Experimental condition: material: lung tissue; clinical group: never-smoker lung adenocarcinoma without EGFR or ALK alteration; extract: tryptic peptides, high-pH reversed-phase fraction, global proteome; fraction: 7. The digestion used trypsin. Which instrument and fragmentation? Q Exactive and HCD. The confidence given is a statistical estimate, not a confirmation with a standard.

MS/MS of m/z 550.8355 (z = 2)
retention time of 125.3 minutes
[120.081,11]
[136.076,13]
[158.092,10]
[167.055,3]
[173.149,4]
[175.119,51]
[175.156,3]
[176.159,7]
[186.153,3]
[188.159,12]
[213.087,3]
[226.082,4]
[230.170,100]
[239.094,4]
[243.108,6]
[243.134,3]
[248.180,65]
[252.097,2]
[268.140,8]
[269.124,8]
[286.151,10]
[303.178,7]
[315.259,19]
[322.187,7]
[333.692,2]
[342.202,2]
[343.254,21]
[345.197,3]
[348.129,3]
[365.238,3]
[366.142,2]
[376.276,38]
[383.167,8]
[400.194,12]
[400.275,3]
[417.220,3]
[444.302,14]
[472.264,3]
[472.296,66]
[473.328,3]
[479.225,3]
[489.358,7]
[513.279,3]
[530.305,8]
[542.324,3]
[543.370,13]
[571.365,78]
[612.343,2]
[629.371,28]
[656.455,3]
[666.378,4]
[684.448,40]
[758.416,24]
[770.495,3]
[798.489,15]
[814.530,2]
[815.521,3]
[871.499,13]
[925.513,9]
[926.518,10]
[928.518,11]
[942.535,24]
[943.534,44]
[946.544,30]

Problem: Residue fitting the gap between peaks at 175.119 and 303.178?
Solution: The gap is 128.059, which matches glutamine (Q), residue mass 128.059.

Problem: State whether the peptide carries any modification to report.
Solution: Yes, list a TMT 6/10/11-plex tag on the N-terminus.

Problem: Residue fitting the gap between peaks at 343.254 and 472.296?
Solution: The gap is 129.042, which matches glutamate (E), residue mass 129.043.

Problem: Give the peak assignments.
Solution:
mz,ion
175.119,y(1) +R
303.178,y(2) +Q
417.220,y(3) +N
530.305,y(4) +L
629.371,y(5) +V
758.416,y(6) +E
343.254,b(1) +[TMT6plex]-L
472.296,b(2) +E
571.365,b(3) +V
684.448,b(4) +L
798.489,b(5) +N
158.092,y(1)-NH3
286.151,y(2)-NH3
400.194,y(3)-NH3
513.279,y(4)-NH3
612.343,y(5)-NH3
315.259,a(1)
444.302,a(2)
543.370,a(3)
656.455,a(4)
770.495,a(5)
542.324,precursor-NH3^2
243.108,int. NQ
342.202,int. EVL
230.170,intact tag

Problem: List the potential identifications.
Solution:
1) [TMT6plex]-LEVLNQR	very strong